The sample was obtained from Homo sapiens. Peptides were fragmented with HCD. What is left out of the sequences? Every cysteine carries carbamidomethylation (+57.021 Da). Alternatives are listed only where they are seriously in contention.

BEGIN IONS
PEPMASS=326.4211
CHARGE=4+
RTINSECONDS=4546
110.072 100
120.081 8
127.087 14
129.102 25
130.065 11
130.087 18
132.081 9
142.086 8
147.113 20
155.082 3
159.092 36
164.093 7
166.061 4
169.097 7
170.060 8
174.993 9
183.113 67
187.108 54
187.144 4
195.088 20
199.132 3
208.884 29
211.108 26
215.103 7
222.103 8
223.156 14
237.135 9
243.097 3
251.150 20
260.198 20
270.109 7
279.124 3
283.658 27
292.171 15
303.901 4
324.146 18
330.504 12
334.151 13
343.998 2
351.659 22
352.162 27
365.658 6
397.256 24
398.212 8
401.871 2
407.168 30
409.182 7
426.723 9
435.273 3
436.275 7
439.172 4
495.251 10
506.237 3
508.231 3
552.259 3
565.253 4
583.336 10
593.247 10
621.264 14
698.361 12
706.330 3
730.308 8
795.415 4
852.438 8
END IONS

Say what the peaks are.
147.11 = y1 +K, 260.20 = y2 +L, 397.26 = y3 +H, 199.13 = y3 2+, 583.34 = y4 +W, 292.17 = y4 2+, 698.36 = y5 +D, 795.42 = y6 +P, 398.21 = y6 2+, 852.44 = y7 +G, 426.72 = y7 2+, 495.25 = y8 2+ +H, 330.50 = y8 3+, 401.87 = y10 3+ +DV, 215.10 = b2 +VD, 129.10 = y1-H2O, 130.09 = y1-NH3, 283.66 = y4-NH3 2+, 187.11 = a2, 127.09 = internal GP-CO, 155.08 = internal GP, 195.09 = internal HG, 223.16 = internal HL-CO, 237.14 = internal VH, 251.15 = internal HL, 270.11 = internal GPD, 324.15 = internal WH, 352.16 = internal DVH, 407.17 = internal HGPD, 409.18 = internal DVHG, 439.17 = internal DWH, 552.26 = internal DWHL, 110.07 = imm. H, 159.09 = imm. W

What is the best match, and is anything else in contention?
VDVHGPDWHLK
Est. probability: 99%
Not ruled out: -